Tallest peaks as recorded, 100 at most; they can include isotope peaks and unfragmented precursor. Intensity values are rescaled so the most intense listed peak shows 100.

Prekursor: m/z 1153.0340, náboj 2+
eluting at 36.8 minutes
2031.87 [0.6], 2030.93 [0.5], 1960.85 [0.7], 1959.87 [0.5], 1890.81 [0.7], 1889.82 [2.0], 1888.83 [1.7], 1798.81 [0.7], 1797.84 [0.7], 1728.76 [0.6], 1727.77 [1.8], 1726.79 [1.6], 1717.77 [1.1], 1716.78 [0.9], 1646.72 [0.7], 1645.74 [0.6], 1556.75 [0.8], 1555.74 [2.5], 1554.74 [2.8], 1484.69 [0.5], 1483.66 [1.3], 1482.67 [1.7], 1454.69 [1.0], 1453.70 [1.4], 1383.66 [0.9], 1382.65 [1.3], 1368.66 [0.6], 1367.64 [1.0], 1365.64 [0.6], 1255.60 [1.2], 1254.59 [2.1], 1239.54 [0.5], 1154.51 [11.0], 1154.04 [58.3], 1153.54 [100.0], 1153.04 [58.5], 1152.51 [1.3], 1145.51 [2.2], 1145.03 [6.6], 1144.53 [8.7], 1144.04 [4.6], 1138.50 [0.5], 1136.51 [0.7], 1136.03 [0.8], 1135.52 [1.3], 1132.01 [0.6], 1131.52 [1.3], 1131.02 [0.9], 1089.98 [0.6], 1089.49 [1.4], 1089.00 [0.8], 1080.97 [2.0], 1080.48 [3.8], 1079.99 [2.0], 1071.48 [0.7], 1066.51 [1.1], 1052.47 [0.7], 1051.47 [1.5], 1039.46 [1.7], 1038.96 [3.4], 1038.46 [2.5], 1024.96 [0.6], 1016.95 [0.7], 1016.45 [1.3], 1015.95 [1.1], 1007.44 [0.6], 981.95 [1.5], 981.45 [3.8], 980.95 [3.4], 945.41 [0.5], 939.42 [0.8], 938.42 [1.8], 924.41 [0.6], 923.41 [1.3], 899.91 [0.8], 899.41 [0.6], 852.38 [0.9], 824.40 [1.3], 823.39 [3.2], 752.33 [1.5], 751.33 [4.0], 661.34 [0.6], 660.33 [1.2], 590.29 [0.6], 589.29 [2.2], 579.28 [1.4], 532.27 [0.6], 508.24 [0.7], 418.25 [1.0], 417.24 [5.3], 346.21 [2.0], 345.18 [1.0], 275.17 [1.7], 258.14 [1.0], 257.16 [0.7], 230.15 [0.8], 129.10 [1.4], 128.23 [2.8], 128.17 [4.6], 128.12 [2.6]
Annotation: 275.17 is y2, 346.21 is y3, 417.24 is y4, 532.27 is y5, 589.29 is y6, 660.33 is y7, 823.39 is y8, 938.42 is y9, 1066.51 is y10, 1254.59 is y12, 1382.65 is y13, 1453.70 is y14, 1554.74 is y15, 1726.79 is y17, 1797.84 is y18, 899.41 is y18++, 980.95 is y19++, 1038.46 is y20++, 230.15 is b2, 345.18 is b3, 508.24 is b4, 579.28 is b5, 751.33 is b7, 852.38 is b8, 923.41 is b9, 1051.47 is b10, 1239.54 is b12, 1367.64 is b13, 1482.67 is b14, 1645.74 is b15, 1716.78 is b16, 1888.83 is b18, 1959.87 is b19, 1015.95 is b20++, 1079.99 is b21++, 129.10 is y1-H2O, 257.16 is y2-H2O, 258.14 is y2-NH3, 1365.64 is y13-NH3, 1007.44 is b20-NH3++, 1071.48 is b21-NH3++, 1144.04 is prec-H2O++, 1144.53 is prec-NH3++, 1153.04 is prec++, 418.25 is y4 13C, 590.29 is y6 13C, 661.34 is y7 13C, 752.33 is b7 13C, 824.40 is y8 13C, 899.91 is y18++ 13C, 924.41 is b9 13C, 981.45 is y19++ 13C, 981.95 is y19++ 13C2, 1016.45 is b20++ 13C, 1016.95 is b20++ 13C2, 1038.96 is y20++ 13C, 1039.46 is y20++ 13C2, 1052.47 is b10 13C, 1145.03 is prec-NH3++ 13C, 1153.54 is prec++ 13C, 1154.04 is prec++ 13C2, 1255.60 is y12 13C, 1368.66 is b13 13C, 1383.66 is y13 13C, 1454.69 is y14 13C, 1483.66 is b14 13C, 1555.74 is y15 13C, 1556.75 is y15 13C2, 1717.77 is b16 13C, 1960.85 is b19 13C
Possible sequences:
#1 TKDYAGDTAQTSKDYAGDAAQK | 99%
Chemical formula: C96H149N27O39
Mass error: +1.2 ppm
Share of listed intensity explained: 87%
Backbone bonds with an ion: 18 of 21
Precursor neutral mass: 2304.053 Da
Order not fixed by the main ion series: T1-K2, G6-D7, T11-S12

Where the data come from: Conditions of this sample: material: tempeh; extract: SDS lysate, S-Trap tryptic peptides. The enzyme used for digestion was trypsin. Spectra were recorded on Orbitrap Exploris 480 using HCD fragmentation.